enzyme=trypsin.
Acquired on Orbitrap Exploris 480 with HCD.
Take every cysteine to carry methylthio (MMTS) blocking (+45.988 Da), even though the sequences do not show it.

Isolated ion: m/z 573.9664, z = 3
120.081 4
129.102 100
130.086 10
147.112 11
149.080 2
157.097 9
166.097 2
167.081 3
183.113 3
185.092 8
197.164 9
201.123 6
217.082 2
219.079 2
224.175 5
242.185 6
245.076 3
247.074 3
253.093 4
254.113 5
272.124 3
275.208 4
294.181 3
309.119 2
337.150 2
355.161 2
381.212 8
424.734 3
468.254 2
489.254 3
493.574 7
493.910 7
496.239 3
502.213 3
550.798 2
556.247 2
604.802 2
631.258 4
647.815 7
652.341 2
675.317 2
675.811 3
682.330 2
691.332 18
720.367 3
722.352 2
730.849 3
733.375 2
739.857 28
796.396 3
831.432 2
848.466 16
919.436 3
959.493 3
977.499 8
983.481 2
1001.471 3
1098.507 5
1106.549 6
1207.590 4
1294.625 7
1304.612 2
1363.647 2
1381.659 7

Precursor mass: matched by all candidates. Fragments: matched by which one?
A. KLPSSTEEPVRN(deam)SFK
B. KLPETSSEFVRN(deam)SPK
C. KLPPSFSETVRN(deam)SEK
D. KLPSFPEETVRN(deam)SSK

Option A. Series b and y, matched ions: 18 for A, 10 for B, 7 for C and 8 for D.

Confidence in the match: 99%
Peak labels: immonium F at 120.081, y1-H2O at 129.102, y1-NH3 at 130.086, y1 at 147.112, int. PS-CO at 157.097, int. PS-H2O at 167.081, int. PS at 185.092, b2-H2O at 224.175, b2 at 242.185, int. PSS-H2O at 254.113, int. PSS at 272.124, y2 at 294.181, y3 at 381.212, y7++ at 424.734, int. PVRN(deam) at 468.254, y8++ at 489.254, y13+++ at 493.574, y13+++ 13C at 493.910, y4 at 496.239, int. PSSTE at 502.213, int. PSSTEE at 631.258, y11++ at 647.815, y5 at 652.341, y12-H2O++ at 682.330, y12++ at 691.332, y13-H2O++ at 730.849, y13++ at 739.857, y14++ at 796.396, y7-NH3 at 831.432, y7 at 848.466, y8-H2O at 959.493, y8 at 977.499, y9 at 1106.549, y10 at 1207.590, y11 at 1294.625, y12-H2O at 1363.647, y12 at 1381.659